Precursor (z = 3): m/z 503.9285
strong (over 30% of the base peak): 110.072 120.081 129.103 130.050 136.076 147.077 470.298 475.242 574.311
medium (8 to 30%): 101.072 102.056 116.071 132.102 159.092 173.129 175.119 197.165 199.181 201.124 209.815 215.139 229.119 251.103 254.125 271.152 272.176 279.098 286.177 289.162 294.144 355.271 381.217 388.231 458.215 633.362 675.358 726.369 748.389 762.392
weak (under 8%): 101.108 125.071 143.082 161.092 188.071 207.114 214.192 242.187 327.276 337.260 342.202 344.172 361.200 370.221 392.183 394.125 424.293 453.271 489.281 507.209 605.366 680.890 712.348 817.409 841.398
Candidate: KIIDYN[+0.9840]STVNRW
Confidence: 0.99
PTMs: deamidation on N6
Molecular formula: C68H104N18O21
Precursor mass error: +0.9 ppm
Bond coverage: 9 of 11
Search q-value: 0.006
Observed mass: 1508.764 Da
Peak labels: 475.242 = y3+; 136.076 = imm Y; 574.311 = y4+; 470.298 = b4+; 675.358 = y5+; 762.392 = y6+; 173.129 = internal-TV-CO; 251.103 = internal-DY-CO; 748.389 = b6+; 355.271 = b3+; 279.098 = internal-DY; 633.362 = b5+; 201.124 = internal-TV; 229.119 = internal-ID; 159.092 = imm W; 458.215 = y3-NH3+; 271.152 = internal-NR; 337.260 = b3-H2O+; 344.172 = y2-NH3+; 242.187 = b2+; 361.200 = y2+; 214.192 = a2+; 394.125 = internal-DYN[+0.9840]; 817.409 = b7-H2O+; 101.108 = a1+; 507.209 = internal-IDYN[+0.9840]; 453.271 = b4-NH3+; 342.202 = internal-IID; 605.366 = a5+; 392.183 = internal-IDY; 370.221 = internal-VNR; 327.276 = a3+

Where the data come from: The sample under study is from Macrostomum lignano. Conditions of this sample: strain: DV1; material: tail tissue; extract: deglycosylated. Peptides were produced with Lys-N as the protease. Peptides were fragmented with HCD and the spectra were recorded on Q Exactive.